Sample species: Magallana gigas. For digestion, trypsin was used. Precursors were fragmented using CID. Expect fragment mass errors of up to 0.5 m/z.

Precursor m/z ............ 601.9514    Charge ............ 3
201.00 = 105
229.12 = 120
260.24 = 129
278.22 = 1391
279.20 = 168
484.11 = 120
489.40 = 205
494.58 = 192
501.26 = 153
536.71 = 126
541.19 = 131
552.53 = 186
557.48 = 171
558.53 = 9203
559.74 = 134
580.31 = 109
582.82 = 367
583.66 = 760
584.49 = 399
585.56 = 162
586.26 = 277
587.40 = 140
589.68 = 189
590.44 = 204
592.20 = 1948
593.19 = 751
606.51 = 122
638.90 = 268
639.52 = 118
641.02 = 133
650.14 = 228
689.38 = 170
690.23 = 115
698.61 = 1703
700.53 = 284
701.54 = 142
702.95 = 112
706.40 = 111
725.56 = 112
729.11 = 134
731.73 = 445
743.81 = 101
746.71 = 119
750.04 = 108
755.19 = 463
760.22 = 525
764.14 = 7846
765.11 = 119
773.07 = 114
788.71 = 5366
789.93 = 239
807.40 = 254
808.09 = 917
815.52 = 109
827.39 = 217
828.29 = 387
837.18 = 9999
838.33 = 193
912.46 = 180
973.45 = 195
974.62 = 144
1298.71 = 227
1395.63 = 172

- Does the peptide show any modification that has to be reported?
  None.

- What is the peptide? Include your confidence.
  MPGGGQSPDREVSLDMK - 99%

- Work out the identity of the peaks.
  {"y2": 278.22, "y16+++": 558.53, "y10-H2O++": 586.26, "y11++": 638.90, "b13++": 650.14, "y13++": 731.73, "y14++": 760.22, "b15++": 764.14, "y15++": 788.71, "b9": 827.39, "y16++": 837.18, "b13": 1298.71}